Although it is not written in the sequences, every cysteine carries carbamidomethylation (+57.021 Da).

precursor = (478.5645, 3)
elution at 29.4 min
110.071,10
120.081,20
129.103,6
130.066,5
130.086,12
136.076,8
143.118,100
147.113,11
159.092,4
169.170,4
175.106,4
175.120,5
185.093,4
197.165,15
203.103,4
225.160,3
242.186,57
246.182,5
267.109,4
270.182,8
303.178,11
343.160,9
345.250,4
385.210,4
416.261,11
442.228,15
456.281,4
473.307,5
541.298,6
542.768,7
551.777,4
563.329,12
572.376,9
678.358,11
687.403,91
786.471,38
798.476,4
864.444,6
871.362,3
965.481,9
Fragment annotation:
110.07	immonium H
120.08	immonium F
159.09	immonium W
175.11	a2
175.12	y1
185.09	b2-H2O
203.10	b2
303.18	y2
416.26	y3
542.77	y8-H2O++
551.78	y8++
563.33	y4
678.36	y5
864.44	y6
871.36	b7
965.48	y7
First choice: TTEHTWDFIQR (prob. 99%)
Formula: C64H92N18O20
Monoisotopic mass: 1432.6735 Da
Precursor error: -1.3 ppm
Intensity explained: 22%
Cleavages seen: 9 of 10
Precursor neutral mass: 1432.672 Da

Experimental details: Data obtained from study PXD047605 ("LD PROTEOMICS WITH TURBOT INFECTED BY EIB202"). Origin (species): Scophthalmus maximus. Experimental condition: material: liver lipid droplets; time: 48 hours post-injection; treatment: PBS injection (control). The protease here was trypsin. Measured on Q Exactive HF (HCD).